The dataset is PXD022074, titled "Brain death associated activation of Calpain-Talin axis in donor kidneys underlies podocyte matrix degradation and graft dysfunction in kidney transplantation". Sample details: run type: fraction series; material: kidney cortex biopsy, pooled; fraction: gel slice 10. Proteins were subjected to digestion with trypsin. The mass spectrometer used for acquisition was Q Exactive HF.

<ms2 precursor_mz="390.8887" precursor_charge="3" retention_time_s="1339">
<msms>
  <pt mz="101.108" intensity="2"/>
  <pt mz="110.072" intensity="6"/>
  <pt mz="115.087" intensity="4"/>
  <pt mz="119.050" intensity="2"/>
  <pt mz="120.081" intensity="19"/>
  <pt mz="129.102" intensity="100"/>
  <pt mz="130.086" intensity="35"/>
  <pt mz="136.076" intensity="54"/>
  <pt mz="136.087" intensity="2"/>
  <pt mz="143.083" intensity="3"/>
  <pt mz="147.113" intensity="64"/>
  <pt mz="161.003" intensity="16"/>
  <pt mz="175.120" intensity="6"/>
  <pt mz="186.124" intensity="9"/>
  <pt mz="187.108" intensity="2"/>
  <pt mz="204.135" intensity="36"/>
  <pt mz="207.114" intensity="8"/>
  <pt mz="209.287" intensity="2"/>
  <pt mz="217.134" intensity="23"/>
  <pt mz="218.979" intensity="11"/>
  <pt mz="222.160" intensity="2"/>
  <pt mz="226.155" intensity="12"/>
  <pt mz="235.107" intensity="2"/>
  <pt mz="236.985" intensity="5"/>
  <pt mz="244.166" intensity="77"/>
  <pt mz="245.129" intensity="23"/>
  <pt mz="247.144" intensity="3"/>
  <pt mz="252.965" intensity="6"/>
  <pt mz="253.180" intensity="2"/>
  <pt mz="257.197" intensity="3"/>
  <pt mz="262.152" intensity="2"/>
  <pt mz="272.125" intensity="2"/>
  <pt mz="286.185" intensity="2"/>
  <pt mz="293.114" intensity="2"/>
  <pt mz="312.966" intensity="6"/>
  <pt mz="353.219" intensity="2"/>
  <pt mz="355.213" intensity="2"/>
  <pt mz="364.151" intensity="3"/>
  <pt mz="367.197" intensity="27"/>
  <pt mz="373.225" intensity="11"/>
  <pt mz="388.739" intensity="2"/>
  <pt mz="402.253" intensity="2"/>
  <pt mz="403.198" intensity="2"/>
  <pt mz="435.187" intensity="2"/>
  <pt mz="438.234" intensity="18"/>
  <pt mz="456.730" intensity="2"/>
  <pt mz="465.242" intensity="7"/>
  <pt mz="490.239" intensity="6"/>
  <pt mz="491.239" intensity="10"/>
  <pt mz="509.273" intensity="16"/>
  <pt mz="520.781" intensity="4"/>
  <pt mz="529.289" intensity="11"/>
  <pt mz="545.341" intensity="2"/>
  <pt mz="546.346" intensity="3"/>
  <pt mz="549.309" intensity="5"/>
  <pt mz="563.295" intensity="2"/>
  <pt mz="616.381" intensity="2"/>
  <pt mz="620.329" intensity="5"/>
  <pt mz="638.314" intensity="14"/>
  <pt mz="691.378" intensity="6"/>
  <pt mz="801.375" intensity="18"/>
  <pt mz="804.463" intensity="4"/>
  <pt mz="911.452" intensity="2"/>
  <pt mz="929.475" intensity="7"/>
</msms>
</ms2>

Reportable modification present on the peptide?
No, nothing to report.

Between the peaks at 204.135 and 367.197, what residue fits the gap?
Between the peaks lies a gap of 163.062, matching tyrosine (Y), for which the residue mass is 163.063.

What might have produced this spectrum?
LKKYEAAYGK
Conf.: high, 99%
Alternatives: none found

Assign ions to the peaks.
101.108: imm. K | 115.087: internal AA-CO | 129.102: y1-H2O+ | 130.086: y1-NH3+ | 136.076: imm. Y | 143.083: internal AA | 147.113: y1+ | 186.124: y2-H2O+ | 187.108: y2-NH3+ | 204.135: y2+ | 207.114: internal AY-CO | 235.107: internal AY | 257.197: internal KK | 272.125: internal EAA | 293.114: internal YE | 364.151: internal YEA | 367.197: y3+ | 435.187: internal YEAA | 438.234: y4+ | 456.730: y8-NH3++ | 465.242: y8++ | 509.273: y5+ | 520.781: y9-NH3++ | 529.289: y9++ | 638.314: y6+ | 801.375: y7+ | 804.463: b7+ | 929.475: y8+

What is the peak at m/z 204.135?
It is y2+ at m/z 204.135: the last 2 residues (GK), charge 1+.

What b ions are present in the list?
b7.

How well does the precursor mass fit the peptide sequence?
Calculation gives m/z 390.8888, hence an error of -0.2 ppm.

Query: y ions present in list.
y1, y2, y3, y4, y5, y6, y7, y8 and y9.